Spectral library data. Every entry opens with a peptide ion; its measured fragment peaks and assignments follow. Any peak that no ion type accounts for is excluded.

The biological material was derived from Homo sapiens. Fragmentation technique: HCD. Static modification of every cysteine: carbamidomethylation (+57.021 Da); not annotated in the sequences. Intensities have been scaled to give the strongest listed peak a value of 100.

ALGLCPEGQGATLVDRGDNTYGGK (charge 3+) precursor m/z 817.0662
[1133.038,7] y22++
[1047.981,32] y20++
[1039.471,6] y20-NH3++
[967.965,100] y19++
[967.464,4] y9
[959.457,10] y19-NH3++
[958.952,4] y19-H2O++
[919.434,5] y18++
[854.919,14] y17++
[639.313,6] y6
[515.268,6] b5
[487.270,6] a5
[355.234,11] b4
[331.144,8] GLC internal
[327.239,17] a4
[261.156,10] y3
[242.150,30] b3
[204.134,4] y2
[185.129,13] b2
[157.134,16] a2
[147.113,8] y1
[133.043,17] imm(C(cam))
[130.087,4] y1-NH3
[129.103,8] y1-H2O
Chance of being right: 99%

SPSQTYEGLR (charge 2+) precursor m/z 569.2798
[953.466,100] y8
[936.441,14] y8-NH3
[866.432,58] y7
[738.375,97] y6
[637.328,46] y5
[560.274,28] p-H2O++
[525.763,41] y9++
[517.257,9] y9-NH3++
[474.267,13] y4
[468.227,14] y8-H2O++
[424.713,8] y7-H2O++
[382.170,7] b4-H2O
[345.223,37] y3
[313.148,7] PSQ internal
[272.120,7] b3
[254.113,8] b3-H2O
[216.099,9] SQ internal
[185.092,52] b2
[175.119,11] y1
[157.097,80] a2
Chance of being right: 99%